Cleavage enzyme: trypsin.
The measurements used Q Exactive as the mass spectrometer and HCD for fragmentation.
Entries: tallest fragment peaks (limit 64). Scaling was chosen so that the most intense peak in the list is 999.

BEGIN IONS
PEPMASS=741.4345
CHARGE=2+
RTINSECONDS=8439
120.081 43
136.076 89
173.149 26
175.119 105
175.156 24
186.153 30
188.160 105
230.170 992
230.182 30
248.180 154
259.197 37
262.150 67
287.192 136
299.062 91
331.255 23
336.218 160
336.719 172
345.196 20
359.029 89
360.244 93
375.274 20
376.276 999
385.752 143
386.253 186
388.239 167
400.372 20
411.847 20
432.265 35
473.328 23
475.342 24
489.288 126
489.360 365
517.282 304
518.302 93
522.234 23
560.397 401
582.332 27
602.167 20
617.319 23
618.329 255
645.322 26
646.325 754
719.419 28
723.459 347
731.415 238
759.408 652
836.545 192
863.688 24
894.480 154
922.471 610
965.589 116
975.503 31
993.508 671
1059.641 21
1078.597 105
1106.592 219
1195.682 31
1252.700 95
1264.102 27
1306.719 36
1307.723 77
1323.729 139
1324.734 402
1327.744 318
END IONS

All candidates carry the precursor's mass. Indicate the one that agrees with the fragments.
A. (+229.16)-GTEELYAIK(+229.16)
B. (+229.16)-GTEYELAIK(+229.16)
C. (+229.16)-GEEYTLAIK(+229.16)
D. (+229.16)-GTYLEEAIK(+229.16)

(A)
The number of matched b and y ions is 15 for A, 11 for B, 8 for C and 9 for D.

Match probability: 99%
Annotation: {"136.076": "imm(Y)", "230.170": "whole tag", "259.197": "a1", "287.192": "b1", "360.244": "a2", "376.276": "y1", "388.239": "b2", "489.288": "a3", "489.360": "y2", "517.282": "b3", "560.397": "y3", "618.329": "a4", "646.325": "b4", "723.459": "y4", "731.415": "a5", "759.408": "b5", "836.545": "y5", "894.480": "a6", "922.471": "b6", "965.589": "y6", "975.503": "b7-H2O", "993.508": "b7", "1078.597": "a8", "1106.592": "b8", "1195.682": "y8"}